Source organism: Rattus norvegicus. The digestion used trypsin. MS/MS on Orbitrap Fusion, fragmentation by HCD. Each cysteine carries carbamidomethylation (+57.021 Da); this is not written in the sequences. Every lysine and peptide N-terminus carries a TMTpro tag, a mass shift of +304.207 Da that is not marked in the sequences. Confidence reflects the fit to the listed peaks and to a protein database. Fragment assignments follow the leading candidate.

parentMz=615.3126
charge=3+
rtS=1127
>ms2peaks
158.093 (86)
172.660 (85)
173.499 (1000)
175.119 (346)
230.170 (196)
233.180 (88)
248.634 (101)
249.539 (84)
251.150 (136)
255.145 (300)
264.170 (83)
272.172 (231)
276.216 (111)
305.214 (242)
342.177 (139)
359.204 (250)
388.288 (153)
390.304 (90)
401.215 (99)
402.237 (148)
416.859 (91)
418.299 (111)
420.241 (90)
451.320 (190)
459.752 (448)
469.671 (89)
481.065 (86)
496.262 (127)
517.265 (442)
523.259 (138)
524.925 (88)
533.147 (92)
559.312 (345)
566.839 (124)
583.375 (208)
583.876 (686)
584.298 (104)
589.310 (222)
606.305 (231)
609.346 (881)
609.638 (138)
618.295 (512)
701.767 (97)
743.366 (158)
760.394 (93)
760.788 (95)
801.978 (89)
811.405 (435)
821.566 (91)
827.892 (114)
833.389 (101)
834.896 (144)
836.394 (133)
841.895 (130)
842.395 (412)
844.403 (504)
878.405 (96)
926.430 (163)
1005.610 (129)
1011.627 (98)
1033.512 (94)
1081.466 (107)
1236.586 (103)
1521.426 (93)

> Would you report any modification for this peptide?
None to report.

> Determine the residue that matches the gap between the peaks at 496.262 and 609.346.
Difference 113.084, in line with leucine or isoleucine (L/I) (residue mass 113.084).

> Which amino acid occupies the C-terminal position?
Arginine (R).

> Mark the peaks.
ion	m/z
y(5)	609.346
b(8)^2	618.295
b(5)^2	459.752
b(6)^2	517.265
y(7)	811.405
y(1)	175.119
y(2)-17	255.145
y(3)	359.204
intact tag	305.214
y(2)	272.172
y(8)	926.430
b(10)^2	743.366
b(4)^2	402.237
y(3)-17	342.177
parent-17^3	609.638
internal-LH	251.150
y(4)	496.262
b(1)	418.299
y(4)^2	248.634
a(1)	390.304
y(1)-17	158.093

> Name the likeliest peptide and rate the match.
LNRDDDSDLHSPR (high, 99%)

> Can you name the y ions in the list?
y1, y2, y3, y4, y5, y7 and y8.